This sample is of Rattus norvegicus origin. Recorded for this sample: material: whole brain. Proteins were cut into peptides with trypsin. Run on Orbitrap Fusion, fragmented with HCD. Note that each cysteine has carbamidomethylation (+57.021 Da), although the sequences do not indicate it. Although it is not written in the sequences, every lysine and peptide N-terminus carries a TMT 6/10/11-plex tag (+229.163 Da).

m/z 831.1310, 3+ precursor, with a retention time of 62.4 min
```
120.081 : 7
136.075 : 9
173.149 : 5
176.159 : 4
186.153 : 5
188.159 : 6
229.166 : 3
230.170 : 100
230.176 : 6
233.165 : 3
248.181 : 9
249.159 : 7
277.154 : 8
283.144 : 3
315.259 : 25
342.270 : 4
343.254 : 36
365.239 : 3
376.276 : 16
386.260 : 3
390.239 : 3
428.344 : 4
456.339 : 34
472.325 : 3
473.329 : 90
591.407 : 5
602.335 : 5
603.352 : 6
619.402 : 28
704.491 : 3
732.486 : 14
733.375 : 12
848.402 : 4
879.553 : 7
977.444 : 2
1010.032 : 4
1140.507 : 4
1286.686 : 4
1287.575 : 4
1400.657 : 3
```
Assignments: {"cleaved tag": 230.170, "y2": 473.329, "b1": 343.254, "b2": 456.339, "b3": 619.402, "a1": 315.259, "y1": 376.276, "b4": 732.486, "int. EDMK": 733.375, "imm Y": 136.075, "int. LY": 277.154, "imm F": 120.081, "int. LY-CO": 249.159, "b5": 879.553, "y6^2": 603.352, "a3": 591.407, "int. KED": 602.335, "b8": 1286.686, "a2": 428.344, "b12^2": 1010.032, "a4": 704.491, "int. LYL": 390.239}
Candidate: ILYLFYEDMKEDPK
Certainty: 0.99
Modifications: only the fixed ones
Molecular formula: C109[13C]12H186N19[15N]3O31S
Share of listed intensity explained: 85%
Bond coverage: 8 of 13
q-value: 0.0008
Precursor neutral mass: 2490.371 Da
Order not shown by the fragments: Y6-D8, M9-D12